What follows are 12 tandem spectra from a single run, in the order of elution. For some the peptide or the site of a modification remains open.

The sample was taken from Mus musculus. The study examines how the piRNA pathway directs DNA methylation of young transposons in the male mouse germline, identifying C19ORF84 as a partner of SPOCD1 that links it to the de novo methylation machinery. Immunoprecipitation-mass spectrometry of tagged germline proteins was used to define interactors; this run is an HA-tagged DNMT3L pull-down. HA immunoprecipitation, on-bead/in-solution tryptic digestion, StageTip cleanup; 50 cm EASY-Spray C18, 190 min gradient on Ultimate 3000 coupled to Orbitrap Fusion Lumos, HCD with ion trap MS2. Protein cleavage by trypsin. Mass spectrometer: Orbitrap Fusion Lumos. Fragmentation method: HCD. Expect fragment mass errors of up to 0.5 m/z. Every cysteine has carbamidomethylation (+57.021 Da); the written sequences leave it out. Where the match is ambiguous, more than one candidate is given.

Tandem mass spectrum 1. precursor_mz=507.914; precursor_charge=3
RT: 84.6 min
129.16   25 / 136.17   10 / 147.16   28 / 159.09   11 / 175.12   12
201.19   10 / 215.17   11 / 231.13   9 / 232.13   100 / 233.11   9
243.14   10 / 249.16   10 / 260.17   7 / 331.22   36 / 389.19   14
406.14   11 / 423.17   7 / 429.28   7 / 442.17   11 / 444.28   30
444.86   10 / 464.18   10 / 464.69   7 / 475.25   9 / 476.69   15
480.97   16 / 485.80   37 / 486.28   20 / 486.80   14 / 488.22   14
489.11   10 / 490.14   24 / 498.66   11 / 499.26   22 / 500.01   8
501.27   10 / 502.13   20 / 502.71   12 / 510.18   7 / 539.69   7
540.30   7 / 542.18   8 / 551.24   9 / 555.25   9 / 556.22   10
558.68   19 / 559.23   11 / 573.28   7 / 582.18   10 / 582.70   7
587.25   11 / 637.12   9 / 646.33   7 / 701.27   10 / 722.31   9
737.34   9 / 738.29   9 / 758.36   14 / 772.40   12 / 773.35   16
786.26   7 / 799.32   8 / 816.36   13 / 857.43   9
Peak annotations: -
Sequence: not identified

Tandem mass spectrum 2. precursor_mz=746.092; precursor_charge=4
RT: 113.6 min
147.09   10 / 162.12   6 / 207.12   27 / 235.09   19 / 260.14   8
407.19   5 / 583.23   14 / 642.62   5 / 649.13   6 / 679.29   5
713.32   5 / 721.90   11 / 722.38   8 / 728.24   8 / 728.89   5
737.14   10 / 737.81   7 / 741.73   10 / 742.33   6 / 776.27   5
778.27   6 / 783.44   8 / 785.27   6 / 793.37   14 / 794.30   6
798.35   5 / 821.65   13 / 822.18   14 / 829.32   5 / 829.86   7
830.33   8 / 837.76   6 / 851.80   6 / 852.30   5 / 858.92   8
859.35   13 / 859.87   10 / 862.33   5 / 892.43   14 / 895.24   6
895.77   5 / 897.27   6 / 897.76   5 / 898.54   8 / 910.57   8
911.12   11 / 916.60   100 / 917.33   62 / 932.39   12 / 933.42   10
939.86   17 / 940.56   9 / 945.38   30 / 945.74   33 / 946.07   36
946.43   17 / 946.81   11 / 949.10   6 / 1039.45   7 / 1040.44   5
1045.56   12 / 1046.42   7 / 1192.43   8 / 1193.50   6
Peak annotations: 147.09 y1 +K, 260.14 y2 +I, 583.23 y5 +HGE, 785.27 y7 +SN(deam), 932.39 y8 +F, 1045.56 y9 +L, 721.90 y12++ +LHF, 821.65 y20+++, 916.60 y23+++ +GDL, 945.38 y24+++ +S, 235.09 b2 +FS, 407.19 b4 +GD, 207.12 a2, 741.73 parent-H2O++++, 1046.42 y9 iso1
Sequence: FSGDLDDQTCREDLHFLFSN(deam)HGEIK
Estimated confidence: fairly confident
Runners-up: -
Bond coverage: 11 of 24

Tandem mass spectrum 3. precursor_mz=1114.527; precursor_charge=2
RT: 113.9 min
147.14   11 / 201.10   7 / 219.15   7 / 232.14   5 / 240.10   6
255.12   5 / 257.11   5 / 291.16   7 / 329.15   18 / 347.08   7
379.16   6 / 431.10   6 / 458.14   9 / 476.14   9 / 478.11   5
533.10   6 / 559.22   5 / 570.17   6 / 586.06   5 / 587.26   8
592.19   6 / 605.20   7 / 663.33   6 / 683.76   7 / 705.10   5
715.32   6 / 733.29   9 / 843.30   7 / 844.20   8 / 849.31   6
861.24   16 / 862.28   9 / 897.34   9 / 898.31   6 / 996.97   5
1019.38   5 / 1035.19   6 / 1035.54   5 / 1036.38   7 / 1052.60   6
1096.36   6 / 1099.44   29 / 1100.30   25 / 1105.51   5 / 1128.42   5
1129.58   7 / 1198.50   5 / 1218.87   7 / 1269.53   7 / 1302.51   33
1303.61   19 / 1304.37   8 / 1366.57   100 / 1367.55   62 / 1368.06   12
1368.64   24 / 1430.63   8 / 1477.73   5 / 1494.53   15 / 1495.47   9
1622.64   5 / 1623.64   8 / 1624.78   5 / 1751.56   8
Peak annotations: 232.14 y2 +GR, 379.16 y3 +M(ox), 478.11 y4 +V, 592.19 y5 +N, 663.33 y6 +A, 897.34 y8 +SF, 1099.44 y10 +SD, 1269.53 y12 +AV, 1366.57 y13 +P, 683.76 y13++, 1494.53 y14 +Q, 1622.64 y15 +Q, 329.15 b4, 476.14 b5 +F, 605.20 b6 +E, 733.29 b7 +Q, 861.24 b8 +Q, 1128.42 b11 +PAV, 1477.73 y14-NH3, 240.10 b3-H2O, 458.14 b5-H2O, 587.26 b6-H2O, 715.32 b7-H2O, 843.30 b8-H2O, 844.20 b8-NH3, 1302.51 a13, 862.28 b8 iso1, 898.31 y8 iso1, 1100.30 y10 iso1, 1367.55 y13 iso1, 1495.47 y14 iso1
Sequence: GSLAFEQQPAVSDSFANVM(ox)GR with an M+1 precursor
Estimated confidence: confident
Runners-up: -
Bond coverage: 13 of 20

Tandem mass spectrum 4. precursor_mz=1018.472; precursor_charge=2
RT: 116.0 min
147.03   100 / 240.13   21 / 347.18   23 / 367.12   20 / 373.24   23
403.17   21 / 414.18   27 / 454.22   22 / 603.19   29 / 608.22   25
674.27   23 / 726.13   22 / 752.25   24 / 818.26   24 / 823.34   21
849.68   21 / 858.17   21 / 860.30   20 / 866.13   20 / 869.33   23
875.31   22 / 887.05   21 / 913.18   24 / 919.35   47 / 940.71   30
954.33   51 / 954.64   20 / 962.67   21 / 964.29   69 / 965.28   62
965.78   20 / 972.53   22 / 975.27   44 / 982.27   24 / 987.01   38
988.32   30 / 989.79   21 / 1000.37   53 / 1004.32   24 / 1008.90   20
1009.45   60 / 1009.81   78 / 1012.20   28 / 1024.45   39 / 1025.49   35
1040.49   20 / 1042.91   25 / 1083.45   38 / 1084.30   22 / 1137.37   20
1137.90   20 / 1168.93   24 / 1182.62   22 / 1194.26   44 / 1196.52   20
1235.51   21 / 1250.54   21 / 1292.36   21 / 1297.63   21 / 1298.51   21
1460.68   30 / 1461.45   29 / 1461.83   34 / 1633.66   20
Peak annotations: 913.18 y7, 1012.20 y8 +V, 1083.45 y9 +A, 1182.62 y10 +V, 1297.63 y11 +D, 1460.68 y12 +Y, 403.17 b4, 1008.90 parent-H2O++, 1009.81 parent-NH3++, 1084.30 y9 iso1
Sequence: GQGCTAYDVAVNSNFYLR with an M+1 precursor
Estimated confidence: fairly confident
Runners-up: -
Bond coverage: 7 of 17

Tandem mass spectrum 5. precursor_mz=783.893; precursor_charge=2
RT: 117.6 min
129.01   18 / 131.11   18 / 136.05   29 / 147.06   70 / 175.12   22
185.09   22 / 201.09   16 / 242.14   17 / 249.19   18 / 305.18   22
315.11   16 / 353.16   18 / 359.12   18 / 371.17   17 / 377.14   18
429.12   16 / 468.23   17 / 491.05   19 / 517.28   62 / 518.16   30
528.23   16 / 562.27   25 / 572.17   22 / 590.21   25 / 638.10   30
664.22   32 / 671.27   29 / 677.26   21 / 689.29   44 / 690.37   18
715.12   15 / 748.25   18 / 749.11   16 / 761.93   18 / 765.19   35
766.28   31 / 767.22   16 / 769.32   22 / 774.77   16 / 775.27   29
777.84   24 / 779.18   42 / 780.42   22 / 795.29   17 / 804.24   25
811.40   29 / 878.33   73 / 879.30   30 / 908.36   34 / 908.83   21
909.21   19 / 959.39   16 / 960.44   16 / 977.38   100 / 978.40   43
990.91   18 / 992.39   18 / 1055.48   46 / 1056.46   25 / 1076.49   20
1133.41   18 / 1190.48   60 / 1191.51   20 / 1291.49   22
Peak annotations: 147.06 y1 +K, 305.18 y3 +SA, 517.28 y5 +PN(deam), 664.22 y6 +F, 779.18 y7 +D, 878.33 y8 +V, 977.38 y9 +V, 1076.49 y10 +V, 1133.41 y11 +G, 1190.48 y12 +G, 1291.49 y13 +T, 748.25 y15++ +GF, 129.01 b2 +AG, 377.14 b4 +FT, 491.05 b6 +GG, 590.21 b7 +V, 689.29 b8 +V, 201.09 y2-NH3, 959.39 y9-H2O, 359.12 b4-H2O, 572.17 b7-H2O, 671.27 b8-H2O, 562.27 a7, 774.77 parent-H2O++, 690.37 b8 iso1, 879.30 y8 iso1, 978.40 y9 iso1, 1191.51 y12 iso1
Sequence: AGFTGGVVVDFPN(deam)SAK
Estimated confidence: fairly confident
Runners-up: -
Bond coverage: 13 of 15

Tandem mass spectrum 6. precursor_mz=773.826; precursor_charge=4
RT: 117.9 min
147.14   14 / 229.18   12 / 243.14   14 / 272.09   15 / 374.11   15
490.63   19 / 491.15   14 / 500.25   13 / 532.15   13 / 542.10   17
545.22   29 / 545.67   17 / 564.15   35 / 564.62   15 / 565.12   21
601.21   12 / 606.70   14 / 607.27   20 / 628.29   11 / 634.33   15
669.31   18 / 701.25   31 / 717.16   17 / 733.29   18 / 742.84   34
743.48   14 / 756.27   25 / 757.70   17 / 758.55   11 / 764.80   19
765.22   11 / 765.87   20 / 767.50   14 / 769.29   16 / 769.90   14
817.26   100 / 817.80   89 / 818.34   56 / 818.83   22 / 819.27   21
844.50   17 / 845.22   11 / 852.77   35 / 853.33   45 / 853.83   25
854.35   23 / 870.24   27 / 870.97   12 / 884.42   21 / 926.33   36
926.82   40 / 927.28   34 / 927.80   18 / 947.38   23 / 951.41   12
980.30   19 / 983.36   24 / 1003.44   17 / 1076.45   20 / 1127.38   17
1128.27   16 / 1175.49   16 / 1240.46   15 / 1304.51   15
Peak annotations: 951.41 y8, 817.26 y13++, 853.33 y14++ +A, 926.82 y15++ +F, 983.36 y16++ +L, 980.30 b7, 490.63 b7++, 1127.38 b8 +M(ox), 564.15 b8++, 1240.46 b9 +L
Sequence: YCEHDFQM(ox)LFAPCCHQCGEFIIGR with an M+1 precursor
Estimated confidence: tentative
Runners-up: YCEHDFQM(ox)LFAPCCHQ(deam)CGEFIIGR (doubtful)

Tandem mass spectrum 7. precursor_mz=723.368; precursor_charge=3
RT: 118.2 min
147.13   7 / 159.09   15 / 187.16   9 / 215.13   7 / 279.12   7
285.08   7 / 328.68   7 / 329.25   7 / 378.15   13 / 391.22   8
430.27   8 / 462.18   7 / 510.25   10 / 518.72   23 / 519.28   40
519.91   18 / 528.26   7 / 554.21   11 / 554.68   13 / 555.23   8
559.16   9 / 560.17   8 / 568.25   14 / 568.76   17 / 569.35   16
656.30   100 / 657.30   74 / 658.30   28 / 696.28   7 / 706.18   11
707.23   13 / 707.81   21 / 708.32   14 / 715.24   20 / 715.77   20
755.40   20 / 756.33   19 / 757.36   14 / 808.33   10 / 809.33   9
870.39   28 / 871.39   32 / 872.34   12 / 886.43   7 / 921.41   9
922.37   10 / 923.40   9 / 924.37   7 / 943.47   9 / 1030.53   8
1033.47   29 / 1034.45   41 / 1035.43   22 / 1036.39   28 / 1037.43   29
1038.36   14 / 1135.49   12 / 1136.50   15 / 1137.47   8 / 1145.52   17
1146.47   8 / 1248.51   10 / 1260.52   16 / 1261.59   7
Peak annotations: 147.13 y1 +K, 462.18 y4 +SVE, 559.16 y5 +P, 656.30 y6 +P, 328.68 y6++, 755.40 y7 +V, 378.15 y7++, 870.39 y8 +D, 1033.47 y9 +Y, 808.33 b8, 1036.39 b10 +LD, 518.72 b10++, 1135.49 b11 +V, 568.76 b11++, 707.81 b13++ +YD, 510.25 b10-NH3++ or b10-H2O++, 921.41 b9 or y16++
Sequence: GPN(deam)GRDPLLDVYDVPPSVEK
Estimated confidence: fairly confident
Runners-up: -
Bond coverage: 9 of 19

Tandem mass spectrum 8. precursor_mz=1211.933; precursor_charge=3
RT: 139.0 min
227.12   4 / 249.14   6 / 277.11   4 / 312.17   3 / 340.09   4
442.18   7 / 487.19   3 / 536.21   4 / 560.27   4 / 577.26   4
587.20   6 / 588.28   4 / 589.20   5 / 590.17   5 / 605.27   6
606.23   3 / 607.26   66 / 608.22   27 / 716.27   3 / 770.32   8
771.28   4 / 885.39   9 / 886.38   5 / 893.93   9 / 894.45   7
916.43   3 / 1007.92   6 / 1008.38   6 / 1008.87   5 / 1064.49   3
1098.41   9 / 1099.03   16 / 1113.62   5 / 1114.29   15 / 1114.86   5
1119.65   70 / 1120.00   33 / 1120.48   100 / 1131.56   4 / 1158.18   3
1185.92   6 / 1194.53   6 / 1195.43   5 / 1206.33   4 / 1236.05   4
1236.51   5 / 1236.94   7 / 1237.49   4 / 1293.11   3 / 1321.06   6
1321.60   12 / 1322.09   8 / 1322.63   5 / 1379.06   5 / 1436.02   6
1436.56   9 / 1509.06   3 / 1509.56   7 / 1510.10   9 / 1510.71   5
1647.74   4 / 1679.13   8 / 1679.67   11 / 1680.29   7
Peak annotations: 536.21 y4, 893.93 y15++, 1007.92 y17++ +NN, 1064.49 y18++ +I, 1236.94 y21++ +TNQ(deam), 1293.11 y22++ +L, 1321.60 y23++ +G, 1436.56 y25++ +ND, 1510.10 y26++ +M(ox), 1679.67 y29++ +PEI, 1120.00 y29+++, 277.11 b2 +YL, 249.14 a2, 885.39 y15-H2O++ or y15-NH3++, 1114.29 y29-H2O+++ or y29-NH3+++
Sequence: YLPEIM(ox)NDGLTNQ(deam)INNPEVEVDITRPDTFIR
Estimated confidence: doubtful
Runners-up: YLPEIM(ox)NDGLTN(deam)QINNPEVEVDITRPDTFIR (doubtful); YLPEIM(ox)NDGLTNQIN(deam)NPEVEVDITRPDTFIR (doubtful); YLPEIM(ox)NDGLTNQINN(deam)PEVEVDITRPDTFIR (doubtful)

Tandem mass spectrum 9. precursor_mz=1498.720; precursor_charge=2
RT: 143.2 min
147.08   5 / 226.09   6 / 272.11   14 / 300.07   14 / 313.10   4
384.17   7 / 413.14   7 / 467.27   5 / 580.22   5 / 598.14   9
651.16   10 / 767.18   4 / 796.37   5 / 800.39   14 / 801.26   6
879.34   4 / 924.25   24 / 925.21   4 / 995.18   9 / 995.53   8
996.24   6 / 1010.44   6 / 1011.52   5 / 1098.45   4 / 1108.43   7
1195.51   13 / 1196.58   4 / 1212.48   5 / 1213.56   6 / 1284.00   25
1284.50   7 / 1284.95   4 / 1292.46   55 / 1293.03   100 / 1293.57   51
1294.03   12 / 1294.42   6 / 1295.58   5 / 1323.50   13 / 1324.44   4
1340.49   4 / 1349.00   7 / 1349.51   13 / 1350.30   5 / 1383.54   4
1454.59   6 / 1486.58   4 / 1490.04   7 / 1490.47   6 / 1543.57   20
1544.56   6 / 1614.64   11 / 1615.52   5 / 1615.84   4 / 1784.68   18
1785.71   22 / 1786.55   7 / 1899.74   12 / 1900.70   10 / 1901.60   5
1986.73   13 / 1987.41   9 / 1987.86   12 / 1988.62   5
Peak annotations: 147.08 y1 +K, 651.16 y5, 924.25 y8 +GTD, 995.18 y9 +A, 1108.43 y10 +L, 1323.50 y13 +GAS, 1486.58 y14 +Y, 1543.57 y15 +G, 1614.64 y16 +A, 1784.68 y18 +GL, 1899.74 y19 +N(deam), 1986.73 y20 +S, 1293.03 y26++, 1349.51 y27++ +I, 300.07 b2 +WI, 413.14 b3 +I, 796.37 b7, 1010.44 b9 +TI, 1212.48 b11 +SN(deam), 879.34 b8-H2O, 272.11 a2, 1195.51 b11-NH3 or y11, 1284.00 y26-H2O++ or y26-NH3++, 925.21 y8 iso1, 1011.52 b9 iso1, 1324.44 y13 iso1, 1544.56 y15 iso1, 1615.52 y16 iso1, 1785.71 y18 iso1, 1900.70 y19 iso1
Sequence: WIIPQSATISN(deam)GLAGYGASLAGTDECSQK
Estimated confidence: fairly confident
Runners-up: -
Bond coverage: 15 of 28

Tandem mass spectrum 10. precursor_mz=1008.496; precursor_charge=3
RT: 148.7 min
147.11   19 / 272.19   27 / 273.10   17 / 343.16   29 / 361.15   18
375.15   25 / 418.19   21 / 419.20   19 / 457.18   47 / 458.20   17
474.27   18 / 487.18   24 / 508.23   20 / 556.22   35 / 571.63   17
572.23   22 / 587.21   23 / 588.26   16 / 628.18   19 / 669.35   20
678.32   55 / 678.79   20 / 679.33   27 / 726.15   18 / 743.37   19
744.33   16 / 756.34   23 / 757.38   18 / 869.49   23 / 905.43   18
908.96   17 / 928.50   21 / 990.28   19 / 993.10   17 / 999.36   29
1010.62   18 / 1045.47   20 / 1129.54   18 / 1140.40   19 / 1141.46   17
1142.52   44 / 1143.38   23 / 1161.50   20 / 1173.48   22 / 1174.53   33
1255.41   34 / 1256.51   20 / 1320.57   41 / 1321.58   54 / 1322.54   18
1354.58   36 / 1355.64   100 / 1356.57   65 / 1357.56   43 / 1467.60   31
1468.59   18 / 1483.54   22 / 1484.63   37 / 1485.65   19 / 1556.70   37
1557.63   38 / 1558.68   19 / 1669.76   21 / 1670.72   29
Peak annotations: 343.16 y3 +PAR, 457.18 y4 +N, 556.22 y5 +V, 669.35 y6 +I, 756.34 y7 +S, 869.49 y8 +L, 1355.64 y12, 1556.70 y15 +GGS, 1669.76 y16 +I, 508.23 b4, 726.15 b5 +W(diox), 1142.52 b9, 572.23 b9++, 1255.41 b10 +L, 628.18 b10++, 1354.58 b11 +V, 1467.60 b12 +I, 361.15 b3-H2O, 678.32 y12++ or b11++, 999.36 a8 or y19++, 458.20 y4 iso1, 1143.38 b9 iso1, 1256.51 b10 iso1, 1356.57 y12 iso1, 1468.59 b12 iso1, 1557.63 y15 iso1
Sequence: HIQEW(diox)GPFDLVIGGSPCNDLSIVNPAR
Estimated confidence: fairly confident
Runners-up: -
Bond coverage: 13 of 26

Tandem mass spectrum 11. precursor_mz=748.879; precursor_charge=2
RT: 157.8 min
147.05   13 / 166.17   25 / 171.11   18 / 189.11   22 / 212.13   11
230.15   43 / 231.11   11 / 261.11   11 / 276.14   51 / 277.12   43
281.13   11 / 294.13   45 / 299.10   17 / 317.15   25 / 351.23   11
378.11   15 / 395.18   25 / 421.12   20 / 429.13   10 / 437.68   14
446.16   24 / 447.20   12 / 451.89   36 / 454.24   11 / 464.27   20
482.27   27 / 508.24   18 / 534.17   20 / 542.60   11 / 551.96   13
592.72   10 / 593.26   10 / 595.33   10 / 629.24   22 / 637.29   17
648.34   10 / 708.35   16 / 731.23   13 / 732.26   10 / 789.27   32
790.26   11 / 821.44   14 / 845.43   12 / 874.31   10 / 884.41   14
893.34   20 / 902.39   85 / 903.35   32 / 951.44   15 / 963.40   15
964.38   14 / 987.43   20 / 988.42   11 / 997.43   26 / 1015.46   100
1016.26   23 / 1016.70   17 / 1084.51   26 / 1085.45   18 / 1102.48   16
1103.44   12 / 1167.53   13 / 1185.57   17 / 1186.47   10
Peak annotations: 166.17 y1 +F, 294.13 y2 +Q, 395.18 y3 +T, 595.33 y5 +LS, 708.35 y6 +L, 1015.46 y8 +M(ox)C, 171.11 b2 +LG, 629.24 b6, 789.27 b7 +C, 902.39 b8 +L, 1102.48 b10 +LS, 276.14 y2-H2O, 378.11 y3-NH3, 351.23 b4-H2O, 464.27 b5-H2O, 884.41 b8-H2O, 1084.51 b10-H2O, 1185.57 b11-H2O, 454.24 a5, 482.27 b5 or y4, 997.43 y8-H2O or b9-H2O, 790.26 b7 iso1, 903.35 b8 iso1, 1085.45 b10-H2O iso1, 1103.44 b10 iso1, 1186.47 b11-H2O iso1
Sequence: LGPTLM(ox)CLLSTQF
Estimated confidence: confident
Runners-up: -
Bond coverage: 8 of 12

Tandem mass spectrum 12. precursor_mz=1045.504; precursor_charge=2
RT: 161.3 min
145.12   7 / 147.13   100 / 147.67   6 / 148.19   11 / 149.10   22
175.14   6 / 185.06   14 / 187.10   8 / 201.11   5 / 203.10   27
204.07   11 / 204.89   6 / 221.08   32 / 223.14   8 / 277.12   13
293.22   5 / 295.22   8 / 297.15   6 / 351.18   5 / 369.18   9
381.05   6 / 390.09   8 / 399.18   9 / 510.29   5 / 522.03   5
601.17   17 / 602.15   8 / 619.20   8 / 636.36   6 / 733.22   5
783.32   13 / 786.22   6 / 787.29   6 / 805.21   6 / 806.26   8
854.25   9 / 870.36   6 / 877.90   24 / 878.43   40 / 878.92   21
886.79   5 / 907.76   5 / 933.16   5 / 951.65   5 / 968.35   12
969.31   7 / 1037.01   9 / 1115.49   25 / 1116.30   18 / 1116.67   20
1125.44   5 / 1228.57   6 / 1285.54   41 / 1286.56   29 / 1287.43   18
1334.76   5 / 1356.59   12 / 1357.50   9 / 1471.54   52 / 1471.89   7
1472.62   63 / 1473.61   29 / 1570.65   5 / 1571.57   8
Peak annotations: 175.14 y1 +R, 636.36 y6, 783.32 y7 +F, 854.25 y8 +A, 968.35 y9 +N, 1115.49 y10 +F, 1228.57 y11 +I, 1285.54 y12 +G, 1356.59 y13 +A, 1471.54 y14 +N(deam), 1570.65 y15 +V, 878.43 y17++ +PS, 221.08 b2 +GY, 619.20 b6, 805.21 b8 +N(deam)A, 203.10 b2-H2O, 601.17 b6-H2O, 602.15 b6-H2O iso1, 969.31 y9 iso1, 1116.30 y10 iso1, 1286.56 y12 iso1, 1357.50 y13 iso1
Sequence: GYDPSVN(deam)AGIFNAFATAAFR
Estimated confidence: leaning
Runners-up: GYDPSVNAGIFN(deam)AFATAAFR (doubtful)